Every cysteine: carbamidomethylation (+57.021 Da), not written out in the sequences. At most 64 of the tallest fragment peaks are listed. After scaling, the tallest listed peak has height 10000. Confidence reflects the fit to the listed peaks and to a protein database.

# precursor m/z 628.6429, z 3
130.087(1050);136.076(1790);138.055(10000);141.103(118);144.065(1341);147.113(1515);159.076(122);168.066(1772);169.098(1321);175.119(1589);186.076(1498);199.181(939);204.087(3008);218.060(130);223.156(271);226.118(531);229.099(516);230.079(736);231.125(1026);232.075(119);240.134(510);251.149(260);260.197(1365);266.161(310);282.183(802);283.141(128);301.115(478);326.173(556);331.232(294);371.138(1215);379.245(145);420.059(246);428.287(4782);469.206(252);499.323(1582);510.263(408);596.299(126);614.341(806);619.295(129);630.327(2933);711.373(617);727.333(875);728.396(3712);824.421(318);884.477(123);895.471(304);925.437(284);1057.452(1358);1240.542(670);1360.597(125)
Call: KHICGMTGDGVNDAPALK
Est. probability: 99%
Runners-up: none
Modified residues: only the fixed ones
Molecular formula: C78H130N24O26S2
Backbone bonds with an ion: 13 of 17
Annotated peaks:
130.087(1050) (y(1)-17);136.076(1790) (none);138.055(10000) (none);141.103(118) (none);144.065(1341) (none);147.113(1515) (y(1));159.076(122) (none);168.066(1772) (none);169.098(1321) (none);175.119(1589) (none);186.076(1498) (none);199.181(939) (none);204.087(3008) (none);218.060(130) (none);223.156(271) (none);226.118(531) (none);229.099(516) (none);230.079(736) (int. GDG);231.125(1026) (none);232.075(119) (none);240.134(510) (int. APA);251.149(260) (none);260.197(1365) (y(2));266.161(310) (b(2));282.183(802) (int. PAL);283.141(128) (none);301.115(478) (int. NDA);326.173(556) (none);331.232(294) (y(3));371.138(1215) (none);379.245(145) (b(3));420.059(246) (none);428.287(4782) (y(4));469.206(252) (none);499.323(1582) (y(5));510.263(408) (none);596.299(126) (b(5));614.341(806) (y(6));619.295(129) (none);630.327(2933) (none);711.373(617) (y(7)-17);727.333(875) (b(6));728.396(3712) (y(7));824.421(318) (none);884.477(123) (y(9));895.471(304) (none);925.437(284) (none);1057.452(1358) (b(10));1240.542(670) (none);1360.597(125) (none)

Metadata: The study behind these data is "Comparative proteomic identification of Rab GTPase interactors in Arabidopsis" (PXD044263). The sample analysed here came from Arabidopsis thaliana. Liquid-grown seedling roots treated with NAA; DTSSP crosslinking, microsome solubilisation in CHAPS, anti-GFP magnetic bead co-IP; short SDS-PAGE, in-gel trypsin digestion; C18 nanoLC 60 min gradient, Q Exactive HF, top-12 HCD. Proteins were digested with trypsin.